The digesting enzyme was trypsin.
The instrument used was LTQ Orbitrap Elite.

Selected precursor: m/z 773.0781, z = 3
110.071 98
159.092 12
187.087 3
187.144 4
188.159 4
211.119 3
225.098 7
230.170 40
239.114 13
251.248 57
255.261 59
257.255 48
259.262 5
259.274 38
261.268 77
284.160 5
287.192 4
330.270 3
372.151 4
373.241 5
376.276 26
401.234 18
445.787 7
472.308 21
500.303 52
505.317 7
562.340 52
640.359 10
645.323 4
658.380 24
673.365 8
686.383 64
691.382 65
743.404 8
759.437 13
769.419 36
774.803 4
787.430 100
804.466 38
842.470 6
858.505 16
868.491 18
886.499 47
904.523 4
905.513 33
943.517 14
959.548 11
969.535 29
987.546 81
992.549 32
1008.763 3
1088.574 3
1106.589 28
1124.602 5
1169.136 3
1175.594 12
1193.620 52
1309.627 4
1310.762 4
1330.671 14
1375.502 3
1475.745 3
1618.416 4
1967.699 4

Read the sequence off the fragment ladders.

The neutral mass is 2316.212 Da for the 3+ precursor at m/z 773.0781.

y series, read from the C-terminus, beginning at water plus a proton (19.018):
y1 376.276: +357.258 = K(+229.16)
y2 505.317: +129.041 = E
y3 562.340: +57.023 = G
y4 691.382: +129.042 = E
y5 804.466: +113.084 = L/I
y6 905.513: +101.047 = T
y7 992.549: +87.036 = S
y8 1106.589: +114.040 = N
y9 1193.620: +87.031 = S
y10 1330.671: +137.051 = H
The gap from the last y ion to the whole peptide (MH+) is 986.55, which corresponds to a stretch that the mass alone does not identify

b ladder from the N-terminus, baseline proton = 1.007:
b1 287.192: +286.185 = G with the terminal +229.16
b2 401.234: +114.042 = N
b3 500.303: +99.069 = V
b4 686.383: +186.080 = W
b5 787.430: +101.047 = T
b6 886.499: +99.069 = V
b7 987.546: +101.047 = T
b8 1124.602: +137.056 = H

The peptide in the match is [TMT6plex]-GNVWTVTHSNSTIEGEK[TMT6plex], at 2316.212 Da by calculation. These steps cannot tell L from I.

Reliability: 0.99
Explained peaks: 376.276 -> y1, 505.317 -> y2, 562.340 -> y3, 691.382 -> y4, 804.466 -> y5, 905.513 -> y6, 992.549 -> y7, 1106.589 -> y8, 1193.620 -> y9, 1330.671 -> y10, 287.192 -> b1, 401.234 -> b2, 500.303 -> b3, 686.383 -> b4, 787.430 -> b5, 886.499 -> b6, 987.546 -> b7, 1124.602 -> b8, 673.365 -> y4-H2O, 1088.574 -> y8-H2O, 769.419 -> b5-H2O, 868.491 -> b6-H2O, 969.535 -> b7-H2O, 373.241 -> a2, 472.308 -> a3, 759.437 -> a5, 858.505 -> a6, 959.548 -> a7, 211.119 -> internal TH-CO, 225.098 -> internal HS, 239.114 -> internal TH, 110.071 -> imm. H, 159.092 -> imm. W, 230.170 -> cleaved tag